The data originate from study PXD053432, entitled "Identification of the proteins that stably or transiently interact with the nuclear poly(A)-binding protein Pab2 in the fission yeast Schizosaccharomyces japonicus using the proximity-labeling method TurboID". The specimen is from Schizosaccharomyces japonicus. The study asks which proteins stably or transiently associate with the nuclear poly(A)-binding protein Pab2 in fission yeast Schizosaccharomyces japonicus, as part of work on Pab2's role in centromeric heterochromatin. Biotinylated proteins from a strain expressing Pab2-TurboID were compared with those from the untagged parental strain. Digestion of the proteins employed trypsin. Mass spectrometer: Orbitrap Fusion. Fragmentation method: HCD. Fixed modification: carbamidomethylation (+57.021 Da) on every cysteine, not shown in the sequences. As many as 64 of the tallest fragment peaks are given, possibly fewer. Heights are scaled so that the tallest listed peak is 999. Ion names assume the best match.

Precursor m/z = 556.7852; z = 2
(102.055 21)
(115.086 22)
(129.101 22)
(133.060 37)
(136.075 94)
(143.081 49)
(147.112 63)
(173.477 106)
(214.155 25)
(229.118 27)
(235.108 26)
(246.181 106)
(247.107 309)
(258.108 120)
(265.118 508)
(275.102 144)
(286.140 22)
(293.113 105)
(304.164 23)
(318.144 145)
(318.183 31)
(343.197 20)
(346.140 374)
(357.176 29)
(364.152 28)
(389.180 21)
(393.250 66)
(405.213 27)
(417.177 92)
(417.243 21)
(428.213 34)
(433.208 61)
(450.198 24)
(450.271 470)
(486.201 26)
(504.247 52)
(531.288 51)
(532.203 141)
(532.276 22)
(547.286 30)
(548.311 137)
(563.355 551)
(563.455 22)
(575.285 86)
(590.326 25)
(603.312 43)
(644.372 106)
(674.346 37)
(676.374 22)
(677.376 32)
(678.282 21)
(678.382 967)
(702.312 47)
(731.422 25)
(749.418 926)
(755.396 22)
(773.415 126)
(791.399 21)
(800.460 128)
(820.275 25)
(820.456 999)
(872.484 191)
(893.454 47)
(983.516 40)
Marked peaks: y1 = 147.112, y2 = 246.181, y3 = 393.250, y4 = 450.271, y5 = 563.355, y6 = 678.382, y7 = 749.418, y8 = 820.456, y9 = 983.516, b2 = 293.113, b3 = 364.152, y1-18 = 129.101, b2-18 = 275.102, b3-18 = 346.140, b4-18 = 417.177, b5-18 = 532.203, b7-18 = 702.312, a1 = 102.055, a2 = 265.118, AA-28 internal = 115.086, AA internal = 143.081, DI internal = 229.118, YA internal = 235.108, AAD internal = 258.108, DIG internal = 286.140, GFV internal = 304.164, IGF internal = 318.183, ADIG internal = 357.176, DIGF internal = 433.208, immonium Y = 136.075
Leading candidate: EYAADIGFVK
How sure: 0.99
Modified residues: none
Formula: C52H77N11O16
Error: +0.8 ppm
Matched intensity: 75%
Bonds covered: 9 of 9
Precursor neutral mass: 1111.556 Da
Residues the ladder does not order: none